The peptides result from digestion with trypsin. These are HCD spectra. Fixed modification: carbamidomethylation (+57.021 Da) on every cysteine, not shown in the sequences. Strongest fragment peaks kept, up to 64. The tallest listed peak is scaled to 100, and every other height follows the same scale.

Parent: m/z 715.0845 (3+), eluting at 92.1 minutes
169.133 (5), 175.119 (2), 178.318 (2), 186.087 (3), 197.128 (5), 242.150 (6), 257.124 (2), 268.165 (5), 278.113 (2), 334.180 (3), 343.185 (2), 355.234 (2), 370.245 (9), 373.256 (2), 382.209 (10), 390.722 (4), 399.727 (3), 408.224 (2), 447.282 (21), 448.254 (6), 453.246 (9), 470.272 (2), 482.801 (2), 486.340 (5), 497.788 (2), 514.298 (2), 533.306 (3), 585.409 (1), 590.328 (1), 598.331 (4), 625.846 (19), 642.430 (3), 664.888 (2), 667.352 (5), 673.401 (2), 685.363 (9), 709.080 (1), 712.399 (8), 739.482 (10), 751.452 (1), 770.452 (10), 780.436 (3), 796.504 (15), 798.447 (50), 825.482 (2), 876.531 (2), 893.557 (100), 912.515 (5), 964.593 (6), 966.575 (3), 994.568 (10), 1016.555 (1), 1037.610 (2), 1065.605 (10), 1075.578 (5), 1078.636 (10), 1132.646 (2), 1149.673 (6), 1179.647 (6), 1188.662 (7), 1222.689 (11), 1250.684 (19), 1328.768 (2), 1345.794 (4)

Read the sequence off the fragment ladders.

With a charge of 3+, the precursor at m/z 715.0845 amounts to 2142.232 Da as a neutral molecule.

y fragments, read from the C-terminus, starting with one water and one proton (19.018):
y1 175.119: +156.101 = R
y3 373.256: +198.137 = possibly V + V
y4 486.340: +113.084 = L/I
y5 585.409: +99.069 = V
y6 642.430: +57.021 = G
y7 739.482: +97.052 = P
y8 796.504: +57.022 = G
y9 893.557: +97.053 = P
y10 964.593: +71.036 = A
y11 1078.636: +114.043 = N
y12 1149.673: +71.037 = A
y14 1345.794: +196.121 = maybe P + V; order not shown
Step from the final y ion to the whole peptide (MH+): 797.44 = a gap, not read here

b ions: N-terminus first, starting mass one proton (1.007):
b(n) 470.272: +469.265 = a gap, not read here
b(n) 598.331: +128.059 = Q
b(n) 685.363: +87.032 = S
b(n) 798.447: +113.084 = L/I
b(n) 994.568: +196.121 = maybe P + V; order not shown
b(n) 1065.605: +71.037 = A
b(n) 1179.647: +114.042 = N
b(n) 1250.684: +71.037 = A

These singly charged ions give only part of the sequence: (469.265 Da)QSL(196.121 Da)ANAPGPGVL(198.137 Da)R. L stands for leucine or isoleucine, which have the same mass.

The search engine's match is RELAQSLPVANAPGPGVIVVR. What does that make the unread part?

- RELA: calculated 469.265, observed 469.265
- PV: calculated 196.121, observed 196.121
- VV: calculated 198.137, observed 198.137
Its calculated mass is 2142.227 Da, and the precursor gives 2142.232.

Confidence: 0.99
Fragment assignments: 893.557 y9; 798.447 b7; 447.282 y9^2; 625.846 b12^2; 1250.684 b12; 796.504 y8; 1222.689 a12; 739.482 y7; 994.568 b9; 382.209 b3-NH3; 1065.605 b10; 1078.636 y11; 770.452 a7; 685.363 b6; 370.245 y7^2; 453.246 b4-NH3; 964.593 y10; 1179.647 b11; 448.254 b8^2; 1149.673 y12; 268.165 PVA internal; 197.128 PV internal; 667.352 b6-H2O; 169.133 PV-CO internal; 486.340 y4; 390.722 b7-H2O^2; 598.331 b5; 1345.794 y14; 186.087 AN internal; 642.430 y6; 399.727 b7^2; 780.436 b7-H2O; 334.180 b6-H2O^2; 533.306 b10^2; 966.575 a9; 664.888 y14-NH3^2; 408.224 PGPGV internal; 1132.646 y12-NH3; 482.801 y10^2; 497.788 b9^2; 1328.768 y14-NH3; 257.124 ANA internal; 373.256 y3; 1037.610 a10; 673.401 y14^2; 876.531 y9-NH3; 175.119 y1; 343.185 b6^2; 470.272 b4; 709.080 parent-H2O^3; 585.409 y5; 590.328 b11^2